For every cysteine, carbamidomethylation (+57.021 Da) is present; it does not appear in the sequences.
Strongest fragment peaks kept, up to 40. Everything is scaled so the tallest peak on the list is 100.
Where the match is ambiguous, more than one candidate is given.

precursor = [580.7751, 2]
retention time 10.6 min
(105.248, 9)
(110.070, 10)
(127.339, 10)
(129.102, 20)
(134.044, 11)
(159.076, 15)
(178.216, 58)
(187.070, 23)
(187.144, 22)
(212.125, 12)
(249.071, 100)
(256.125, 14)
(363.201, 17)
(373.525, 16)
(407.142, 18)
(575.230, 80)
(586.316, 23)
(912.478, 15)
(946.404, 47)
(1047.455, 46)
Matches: {"ITKNEPASADD": "confident"}
Mods: none
Calculated monoisotopic mass: 1159.5357 Da
Precursor mass error: -0.0 ppm
Intensity explained: 73%
Bond coverage: 6 of 10
Precursor neutral mass: 1159.536 Da
Termini: one end was not made by the enzyme
Stretches of unproven order: K3-E5, P6-A7, S8-A9
Explained peaks:
y2 249.071
y6 575.230
y9 946.404
y10 1047.455
internal AD 187.070
b5 586.316
a2 187.144
y4 407.142
internal AS 159.076
b9 912.478
internal PAS 256.125
y1 134.044

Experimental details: Sample conditions: run type: standard; material: synthetic tryptic peptide pool. Tandem mass spectra were obtained on Orbitrap Fusion ETD by means of HCD fragmentation. Source: synthetic peptides.